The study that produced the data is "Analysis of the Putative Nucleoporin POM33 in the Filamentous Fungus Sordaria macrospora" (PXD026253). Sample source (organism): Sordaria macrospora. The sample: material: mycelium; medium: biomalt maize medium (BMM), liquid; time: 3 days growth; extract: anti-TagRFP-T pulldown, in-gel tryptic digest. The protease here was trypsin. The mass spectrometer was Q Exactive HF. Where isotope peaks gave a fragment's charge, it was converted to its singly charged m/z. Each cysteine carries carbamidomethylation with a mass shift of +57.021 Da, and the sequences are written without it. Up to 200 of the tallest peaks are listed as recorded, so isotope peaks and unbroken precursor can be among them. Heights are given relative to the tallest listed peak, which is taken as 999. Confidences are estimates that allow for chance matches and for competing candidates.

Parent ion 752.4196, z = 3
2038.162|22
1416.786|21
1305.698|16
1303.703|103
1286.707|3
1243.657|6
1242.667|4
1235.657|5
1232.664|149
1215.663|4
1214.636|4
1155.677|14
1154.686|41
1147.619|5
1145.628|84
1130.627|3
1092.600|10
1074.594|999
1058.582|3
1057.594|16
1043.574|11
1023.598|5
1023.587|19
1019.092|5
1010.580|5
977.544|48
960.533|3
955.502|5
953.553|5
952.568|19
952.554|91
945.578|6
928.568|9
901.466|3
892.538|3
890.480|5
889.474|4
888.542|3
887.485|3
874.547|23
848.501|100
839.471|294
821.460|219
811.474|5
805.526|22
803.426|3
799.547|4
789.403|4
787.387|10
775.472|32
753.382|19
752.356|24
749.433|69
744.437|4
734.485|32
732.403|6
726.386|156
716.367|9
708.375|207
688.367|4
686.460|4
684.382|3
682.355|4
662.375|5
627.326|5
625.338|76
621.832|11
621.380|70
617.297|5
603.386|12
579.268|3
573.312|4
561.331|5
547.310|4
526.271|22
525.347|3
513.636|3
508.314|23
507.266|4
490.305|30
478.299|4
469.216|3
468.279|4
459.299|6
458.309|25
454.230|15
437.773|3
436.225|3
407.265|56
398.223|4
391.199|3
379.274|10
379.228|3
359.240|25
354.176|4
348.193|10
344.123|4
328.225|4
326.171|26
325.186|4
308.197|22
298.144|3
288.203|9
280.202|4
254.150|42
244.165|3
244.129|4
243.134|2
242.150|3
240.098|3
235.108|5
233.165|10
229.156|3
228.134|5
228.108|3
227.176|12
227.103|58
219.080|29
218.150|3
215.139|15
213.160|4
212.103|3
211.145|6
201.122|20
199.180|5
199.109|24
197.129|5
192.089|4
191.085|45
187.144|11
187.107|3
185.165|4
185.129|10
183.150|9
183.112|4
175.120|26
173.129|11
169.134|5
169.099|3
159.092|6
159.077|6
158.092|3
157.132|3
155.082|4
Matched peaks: 175.120 = y(1) +R | 288.203 = y(2) +L | 359.240 = y(3) +A | 458.309 = y(4) +V | 749.433 = y(6) +QY | 848.501 = y(7) +V | 977.544 = y(8) +E | 1074.594 = y(9) +P | 1145.628 = y(10) +A | 1232.664 = y(11) +S | 1303.703 = y(12) +A | 1416.786 = y(13) +I | 1019.092 = y(19)++ | 219.080 = b(2) +M[Oxidation]A | 526.271 = b(5) +PPL | 625.338 = b(6) +V | 726.386 = b(7) +T | 839.471 = b(8) +L | 952.554 = b(9) +I | 1023.587 = b(10) +A | 158.092 = y(1)-NH3 | 732.403 = y(6)-NH3 | 1010.580 = y(19)-NH3++ | 155.082 = b(2)-CH4SO | 708.375 = b(7)-H2O | 775.472 = b(8)-CH4SO | 821.460 = b(8)-H2O | 191.085 = a(2) | 811.474 = a(8) | 157.132 = internal IA-CO | 159.077 = internal AS | 169.099 = internal AP | 173.129 = internal VT-CO | 183.112 = internal VT-H2O | 183.150 = internal PL-CO | 185.129 = internal IA | 185.165 = internal LV-CO | 187.144 = internal TL-CO | 197.129 = internal TL-H2O | 199.109 = internal PE-CO | 199.180 = internal LI-CO | 201.122 = internal VT | 211.145 = internal PL | 213.160 = internal LV | 215.139 = internal TL | 227.103 = internal PE | 227.176 = internal LI | 228.134 = internal VQ | 308.197 = internal PPL | 326.171 = internal PEV | 328.225 = internal TLI | 391.199 = internal VQY | 407.265 = internal PPLV | 454.230 = internal PEVQ | 508.314 = internal PPLVT | 617.297 = internal PEVQY | 716.367 = internal PEVQYV | 192.089 = a(2) iso1 | 228.108 = internal PE iso1 | 953.553 = b(9) iso1
Call: M[Oxidation]APPLVTLIASAPEVQYVALR - near certain
PTMs: oxidation on M1 | Molecular formula: C103H171N25O29S | Calculated mass: 2254.2395 Da | Precursor error: -1.1 ppm | Matched intensity: 82% | Cleavages seen: 16 of 20 | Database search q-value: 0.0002 | Precursor neutral mass: 2254.237 Da